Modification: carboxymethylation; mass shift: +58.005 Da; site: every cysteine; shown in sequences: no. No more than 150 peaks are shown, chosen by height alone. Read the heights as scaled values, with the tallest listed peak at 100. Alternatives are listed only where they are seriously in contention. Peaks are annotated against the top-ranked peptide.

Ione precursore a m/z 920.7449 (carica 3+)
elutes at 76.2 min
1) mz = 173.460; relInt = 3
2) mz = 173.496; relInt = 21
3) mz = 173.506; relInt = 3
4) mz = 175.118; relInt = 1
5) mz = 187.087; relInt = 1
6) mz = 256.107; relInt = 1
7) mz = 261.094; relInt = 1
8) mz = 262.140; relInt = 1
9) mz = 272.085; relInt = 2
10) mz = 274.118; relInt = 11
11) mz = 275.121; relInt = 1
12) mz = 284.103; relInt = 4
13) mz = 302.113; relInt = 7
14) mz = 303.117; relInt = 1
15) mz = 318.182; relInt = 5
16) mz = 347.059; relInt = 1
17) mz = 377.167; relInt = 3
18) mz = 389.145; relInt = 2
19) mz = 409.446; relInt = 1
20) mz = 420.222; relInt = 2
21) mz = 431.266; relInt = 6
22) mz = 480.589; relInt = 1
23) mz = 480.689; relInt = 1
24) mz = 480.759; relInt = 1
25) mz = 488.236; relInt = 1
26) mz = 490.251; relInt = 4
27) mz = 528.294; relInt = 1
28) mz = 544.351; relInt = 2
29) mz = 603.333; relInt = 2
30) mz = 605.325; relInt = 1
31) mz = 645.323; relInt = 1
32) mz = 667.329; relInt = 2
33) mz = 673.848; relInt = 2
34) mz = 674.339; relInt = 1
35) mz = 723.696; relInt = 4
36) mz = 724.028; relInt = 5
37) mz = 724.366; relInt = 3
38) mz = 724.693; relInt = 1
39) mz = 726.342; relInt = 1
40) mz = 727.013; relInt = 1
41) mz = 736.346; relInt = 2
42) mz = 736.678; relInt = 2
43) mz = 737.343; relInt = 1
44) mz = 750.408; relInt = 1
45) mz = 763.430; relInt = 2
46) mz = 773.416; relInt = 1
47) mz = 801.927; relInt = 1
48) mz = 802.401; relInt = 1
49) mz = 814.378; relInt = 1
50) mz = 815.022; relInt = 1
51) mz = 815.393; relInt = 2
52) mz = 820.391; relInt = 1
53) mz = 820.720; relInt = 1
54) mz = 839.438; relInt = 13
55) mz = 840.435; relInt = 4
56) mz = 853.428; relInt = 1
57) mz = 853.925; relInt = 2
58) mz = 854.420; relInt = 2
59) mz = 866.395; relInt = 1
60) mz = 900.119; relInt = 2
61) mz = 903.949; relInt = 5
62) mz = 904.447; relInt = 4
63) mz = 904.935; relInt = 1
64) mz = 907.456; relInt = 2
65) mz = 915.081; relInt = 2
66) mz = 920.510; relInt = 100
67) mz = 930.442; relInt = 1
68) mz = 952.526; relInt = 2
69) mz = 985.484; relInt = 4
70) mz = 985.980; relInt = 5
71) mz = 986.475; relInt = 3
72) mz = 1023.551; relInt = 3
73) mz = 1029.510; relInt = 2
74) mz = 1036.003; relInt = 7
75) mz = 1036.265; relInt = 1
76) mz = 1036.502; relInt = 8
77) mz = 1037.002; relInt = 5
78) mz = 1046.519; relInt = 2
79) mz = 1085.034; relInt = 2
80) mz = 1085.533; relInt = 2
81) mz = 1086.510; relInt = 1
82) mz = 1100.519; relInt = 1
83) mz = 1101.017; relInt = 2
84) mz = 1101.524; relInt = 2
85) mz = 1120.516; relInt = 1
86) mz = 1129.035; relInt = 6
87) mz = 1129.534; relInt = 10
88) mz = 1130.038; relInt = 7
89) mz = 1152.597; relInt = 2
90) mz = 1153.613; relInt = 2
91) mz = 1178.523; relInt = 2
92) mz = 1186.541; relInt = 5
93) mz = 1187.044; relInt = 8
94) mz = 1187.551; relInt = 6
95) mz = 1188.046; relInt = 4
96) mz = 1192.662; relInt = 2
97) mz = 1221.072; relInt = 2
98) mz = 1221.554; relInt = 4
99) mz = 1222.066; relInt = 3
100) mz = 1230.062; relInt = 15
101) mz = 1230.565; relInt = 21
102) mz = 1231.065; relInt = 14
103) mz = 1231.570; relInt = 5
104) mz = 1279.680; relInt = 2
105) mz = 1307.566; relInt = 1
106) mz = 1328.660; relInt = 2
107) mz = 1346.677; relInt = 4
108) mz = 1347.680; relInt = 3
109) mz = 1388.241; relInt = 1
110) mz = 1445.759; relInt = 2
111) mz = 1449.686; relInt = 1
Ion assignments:
mz,ion
1230.565,y22^2 13C
1230.062,y22^2
1231.065,y22^2 13C2
839.438,y7
274.118,a2
1129.534,y20^2 13C
1036.502,y18^2 13C
1187.044,y21^2 13C
1036.003,y18^2
302.113,b2
1130.038,y20^2 13C2
1129.035,y20^2
1187.551,y21^2 13C2
1231.570,y22^2 13C3
1186.541,y21^2
1037.002,y18^2 13C2
903.949,y16^2
985.980,y17^2 13C
840.435,y7 13C
904.447,y16^2 13C
985.484,y17^2
284.103,b2-H2O
1221.554,y22-NH3^2
1346.677,y12
1188.046,y21^2 13C3
986.475,y17^2 13C2
1023.551,y9
1222.066,y22-NH3^2 13C
1347.680,y12 13C
854.420,y15^2 13C2
1152.597,y10
952.526,y8
389.145,b3
915.081,precursor-NH3^3
420.222,y7^2
1101.017,y19^2 13C
1101.524,y19^2 13C2
673.848,y12^2
1445.759,y13
1178.523,b21^2
853.925,y15^2 13C
1221.072,y22-H2O^2
1328.660,y12-H2O
605.325,y5
275.121,a2 13C
853.428,y15^2
1100.519,y19^2
1120.516,y20-NH3^2
303.117,b2 13C
645.323,y11^2
175.118,y1
Putative peptide: DWSDGETYTCVVGHEALPHTVTER
Probability: 0.99
Alternatives: n/a
Precursor mass error: -0.2 ppm
Backbone bonds with an ion: 18 of 23
Neutral mass: 2759.213 Da
Order not fixed by the main ion series: D1-W2, C10-V11, P18-H19, T20-V21, T22-E23

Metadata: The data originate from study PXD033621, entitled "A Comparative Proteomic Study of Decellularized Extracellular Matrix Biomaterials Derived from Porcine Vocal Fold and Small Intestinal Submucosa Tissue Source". The sample was sourced from Sus scrofa. Conditions of this sample: material: vocal fold; treatment: decellularized. Proteolysis: trypsin. MS/MS acquired on Orbitrap Fusion.